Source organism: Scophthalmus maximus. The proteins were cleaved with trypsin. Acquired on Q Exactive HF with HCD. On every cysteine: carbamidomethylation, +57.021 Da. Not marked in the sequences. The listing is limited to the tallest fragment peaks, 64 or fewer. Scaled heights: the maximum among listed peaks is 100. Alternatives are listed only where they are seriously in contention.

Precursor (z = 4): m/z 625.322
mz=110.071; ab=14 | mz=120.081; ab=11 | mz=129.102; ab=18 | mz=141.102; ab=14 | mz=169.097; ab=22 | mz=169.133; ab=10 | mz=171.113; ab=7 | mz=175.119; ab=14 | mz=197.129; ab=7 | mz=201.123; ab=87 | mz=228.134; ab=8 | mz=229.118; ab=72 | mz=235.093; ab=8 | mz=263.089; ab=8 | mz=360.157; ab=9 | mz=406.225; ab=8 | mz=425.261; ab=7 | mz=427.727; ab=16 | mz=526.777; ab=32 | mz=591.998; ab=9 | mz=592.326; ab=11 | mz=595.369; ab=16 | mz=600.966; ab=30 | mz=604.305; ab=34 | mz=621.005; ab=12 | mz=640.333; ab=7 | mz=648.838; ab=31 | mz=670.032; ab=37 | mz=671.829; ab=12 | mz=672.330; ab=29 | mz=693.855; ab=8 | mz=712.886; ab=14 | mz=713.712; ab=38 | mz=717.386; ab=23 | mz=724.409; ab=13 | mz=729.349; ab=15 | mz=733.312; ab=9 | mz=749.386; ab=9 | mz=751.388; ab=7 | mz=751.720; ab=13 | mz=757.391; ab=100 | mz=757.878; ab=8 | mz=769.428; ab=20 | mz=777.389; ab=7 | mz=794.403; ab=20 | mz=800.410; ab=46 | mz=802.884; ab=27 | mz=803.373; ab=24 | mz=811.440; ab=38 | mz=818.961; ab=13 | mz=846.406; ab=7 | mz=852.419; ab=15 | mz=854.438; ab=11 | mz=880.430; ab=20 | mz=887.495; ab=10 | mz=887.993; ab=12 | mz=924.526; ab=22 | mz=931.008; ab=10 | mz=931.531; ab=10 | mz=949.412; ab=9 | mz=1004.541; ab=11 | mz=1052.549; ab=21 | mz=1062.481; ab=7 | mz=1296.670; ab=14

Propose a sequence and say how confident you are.
- VEMMFSHVLKPFPTHITQAER, 0.99

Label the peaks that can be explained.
[(110.071, "immonium H"), (120.081, "immonium F"), (175.119, "y1"), (201.123, "a2"), (229.118, "b2"), (235.093, "internal MM-CO"), (263.089, "internal MM"), (360.157, "b3"), (427.727, "y7²⁺"), (526.777, "y9²⁺"), (591.998, "y15³⁺"), (604.305, "y5"), (621.005, "y16³⁺"), (648.838, "y11²⁺"), (670.032, "y17³⁺"), (712.886, "y12²⁺"), (713.712, "y18³⁺"), (717.386, "y6"), (757.391, "y19³⁺"), (769.428, "y13²⁺"), (800.410, "y20³⁺"), (818.961, "y14²⁺"), (887.495, "y15²⁺"), (887.993, "y15²⁺+i"), (931.008, "y16²⁺"), (1004.541, "y17²⁺"), (1052.549, "y9"), (1296.670, "y11")]
Another precursor seems to contribute: IGGMQM[+15.9949]DTVLSEGLHLR, charge 3, m/z 624.98; its peaks: b2 171.113, b3 228.134, y3 425.261, y5 595.369, y6 724.409, y7 811.440, y8 924.526, b9 949.412